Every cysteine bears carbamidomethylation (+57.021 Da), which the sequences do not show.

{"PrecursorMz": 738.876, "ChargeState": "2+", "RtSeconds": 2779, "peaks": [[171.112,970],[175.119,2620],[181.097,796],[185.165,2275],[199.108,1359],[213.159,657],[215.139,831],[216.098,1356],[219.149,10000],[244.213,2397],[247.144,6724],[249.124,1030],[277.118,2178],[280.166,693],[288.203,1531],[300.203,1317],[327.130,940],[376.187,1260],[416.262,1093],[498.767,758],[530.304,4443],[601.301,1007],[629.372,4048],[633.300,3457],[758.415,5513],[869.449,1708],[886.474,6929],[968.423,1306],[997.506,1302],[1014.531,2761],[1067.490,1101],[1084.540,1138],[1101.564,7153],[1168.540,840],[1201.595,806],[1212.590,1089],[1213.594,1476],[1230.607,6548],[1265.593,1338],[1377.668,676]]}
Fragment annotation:
- y1 +R, 175.119
- y2 +L, 288.203
- y3 +Q, 416.262
- y4 +N, 530.304
- y5 +V, 629.372
- y6 +E, 758.415
- y7 +Q, 886.474
- y8 +Q, 1014.531
- y9 +S, 1101.564
- y10 +E, 1230.607
- y11 +F, 1377.668
- b2 +VF, 247.144
- b3 +E, 376.187
- y7-NH3, 869.449
- y8-NH3, 997.506
- y8-H2O 2+, 498.767
- y9-NH3, 1084.540
- y10-H2O, 1212.590
- a2, 219.149
- int. SQ, 216.098
- int. FE-CO, 249.124
- int. FE, 277.118
- y10-H2O isotope, 1213.594
Best candidate: VFESQQEVNQLR
Match probability: 0.99
Modified residues: none
Monoisotopic mass: 1475.7369 Da
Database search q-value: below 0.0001
Neutral mass: 1475.737 Da
Residues the ladder does not order: none

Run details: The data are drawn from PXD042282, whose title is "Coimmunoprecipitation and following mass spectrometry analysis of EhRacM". Organism of origin: Entamoeba histolytica HM-1:IMSS. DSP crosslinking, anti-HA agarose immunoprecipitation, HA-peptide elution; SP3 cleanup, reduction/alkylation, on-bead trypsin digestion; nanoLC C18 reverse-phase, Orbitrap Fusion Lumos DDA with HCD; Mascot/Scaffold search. The digestion used trypsin. Which instrument? Orbitrap Fusion Lumos.